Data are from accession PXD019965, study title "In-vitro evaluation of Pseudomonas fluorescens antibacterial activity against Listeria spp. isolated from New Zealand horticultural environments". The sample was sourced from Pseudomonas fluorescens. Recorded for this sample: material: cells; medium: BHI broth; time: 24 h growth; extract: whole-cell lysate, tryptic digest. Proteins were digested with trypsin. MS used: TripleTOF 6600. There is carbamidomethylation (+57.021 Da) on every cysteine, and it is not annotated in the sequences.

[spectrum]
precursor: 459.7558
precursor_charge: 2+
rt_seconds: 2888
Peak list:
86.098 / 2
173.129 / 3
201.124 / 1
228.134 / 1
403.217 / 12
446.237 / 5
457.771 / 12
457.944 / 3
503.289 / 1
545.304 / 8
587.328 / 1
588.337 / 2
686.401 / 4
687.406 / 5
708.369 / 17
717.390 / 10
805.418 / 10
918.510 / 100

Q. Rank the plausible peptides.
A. IPYVSSPR - near certain

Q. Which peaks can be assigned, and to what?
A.
imm. L/I	86.098
y7^2	403.217
y4	446.237
y5	545.304
y6	708.369
y7	805.418
parent	918.510

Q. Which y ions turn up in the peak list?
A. y4, y5, y6 and y7.

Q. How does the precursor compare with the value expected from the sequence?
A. Taking 459.7558 as the calculated m/z, the error equals 0.0 ppm.

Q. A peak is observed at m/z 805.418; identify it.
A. m/z 805.418: y7, the last 7 residues (PYVSSPR), charge 1+.